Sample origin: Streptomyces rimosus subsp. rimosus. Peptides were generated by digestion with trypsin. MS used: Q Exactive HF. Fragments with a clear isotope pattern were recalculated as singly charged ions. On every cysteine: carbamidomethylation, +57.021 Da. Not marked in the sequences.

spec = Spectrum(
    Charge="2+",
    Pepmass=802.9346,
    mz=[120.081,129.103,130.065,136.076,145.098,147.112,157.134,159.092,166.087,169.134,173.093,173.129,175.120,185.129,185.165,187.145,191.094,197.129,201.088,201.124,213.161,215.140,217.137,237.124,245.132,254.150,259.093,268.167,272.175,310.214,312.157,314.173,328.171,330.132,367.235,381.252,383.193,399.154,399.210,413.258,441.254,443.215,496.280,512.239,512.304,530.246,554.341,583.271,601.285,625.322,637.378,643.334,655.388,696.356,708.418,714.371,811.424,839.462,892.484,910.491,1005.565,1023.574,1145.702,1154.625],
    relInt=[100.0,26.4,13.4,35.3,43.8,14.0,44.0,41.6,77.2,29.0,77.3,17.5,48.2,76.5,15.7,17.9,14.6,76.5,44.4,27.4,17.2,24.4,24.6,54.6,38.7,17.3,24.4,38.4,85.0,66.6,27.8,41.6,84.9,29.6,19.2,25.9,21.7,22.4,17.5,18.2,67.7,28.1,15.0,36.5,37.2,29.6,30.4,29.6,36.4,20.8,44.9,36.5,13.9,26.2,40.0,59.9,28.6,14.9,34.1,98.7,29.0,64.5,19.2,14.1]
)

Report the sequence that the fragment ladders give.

Precursor neutral mass is 1603.855 Da (m/z 802.9346, charge state 2+).

The b-ion series, read from the N-terminus, with a start of 1.007 (one proton):
b2 185.129: +184.122 = a gap consistent with A + L/I
b3 314.173: +129.044 = E
b4 443.215: +129.042 = E
b5 530.246: +87.031 = S
b6 643.334: +113.088 = L/I
b7 714.371: +71.037 = A
b8 811.424: +97.053 = P
b9 910.491: +99.067 = V
b10 1023.574: +113.083 = L/I
b11 1154.625: +131.051 = M
(MH+ - H2O) less the final b ion: 432.23 = residues not identified by this step

The steps fix [184.122]EESLAPVLM[432.23], where a mass stands for residues that they leave open. Any L could be I.

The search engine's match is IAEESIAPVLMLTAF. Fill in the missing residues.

- IA: calculated 184.121, observed 184.122
- LTAF: calculated 432.237, observed 432.23
Calculated mass 1603.853 Da; observed 1603.855 Da.

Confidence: 99%
Peak assignments:
m/z 166.09: y1 +F
m/z 237.12: y2 +A
m/z 185.13: b2 +IA
m/z 314.17: b3 +E
m/z 443.22: b4 +E
m/z 530.25: b5 +S
m/z 643.33: b6 +I
m/z 714.37: b7 +A
m/z 811.42: b8 +P
m/z 910.49: b9 +V
m/z 1023.57: b10 +L
m/z 1154.63: b11 +M
m/z 512.24: b5-H2O
m/z 625.32: b6-H2O
m/z 696.36: b7-H2O
m/z 892.48: b9-H2O
m/z 1005.57: b10-H2O
m/z 157.13: a2
m/z 268.17: int APV
m/z 310.21: int PVL
m/z 330.13: int AEE
m/z 381.25: int IAPV
m/z 441.25: int PVLM
m/z 554.34: int PVLML
m/z 655.39: int PVLMLT
m/z 120.08: imm F